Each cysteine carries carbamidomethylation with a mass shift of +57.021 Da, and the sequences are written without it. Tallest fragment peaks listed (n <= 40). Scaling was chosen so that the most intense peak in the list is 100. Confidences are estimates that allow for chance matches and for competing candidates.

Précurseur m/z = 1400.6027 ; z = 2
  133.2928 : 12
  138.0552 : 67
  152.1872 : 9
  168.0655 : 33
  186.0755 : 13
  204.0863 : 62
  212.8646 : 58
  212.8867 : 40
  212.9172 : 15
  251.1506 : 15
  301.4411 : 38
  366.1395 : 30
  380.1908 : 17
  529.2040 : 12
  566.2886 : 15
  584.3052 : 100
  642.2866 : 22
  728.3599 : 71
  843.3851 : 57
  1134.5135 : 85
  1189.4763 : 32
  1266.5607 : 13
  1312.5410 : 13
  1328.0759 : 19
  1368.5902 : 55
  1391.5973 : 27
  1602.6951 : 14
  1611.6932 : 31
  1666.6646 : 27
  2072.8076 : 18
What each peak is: y5 584.3052, y7 +GS 728.3599, y8 +N(deam) 843.3851, y11 +PGH 1134.5135, y14 +WQY 1611.6932, b2 +LH 251.1506, b3 +E 380.1908, b5 +FD 642.2866, b10 1189.4763, b13 +WQY 1666.6646, b17 2072.8076, y5-H2O 566.2886, precursor-CH4SO++ 1368.5902, precursor-H2O++ 1391.5973, internal-HEFD 529.2040
Likeliest peptide: LHEFDGM(ox)DIDWQYPGHN(deam)GSPPQDK
P(correct): 90%
Elemental formula: C123H170N32O42S
Calculated mass: 2799.1871 Da
Intensity explained: 57%
Backbone bonds with an ion: 8 of 23
Protein: chitinase (chia.1, Q7ZVF1)
Protein positions: 130-153
Species: Danio rerio
Precursor neutral mass: 2799.191 Da

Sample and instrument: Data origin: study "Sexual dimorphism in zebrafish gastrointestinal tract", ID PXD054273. Species of origin: Danio rerio. Sample conditions: material: gastrointestinal tract. enzyme=trypsin. Acquired on Q Exactive HF with HCD.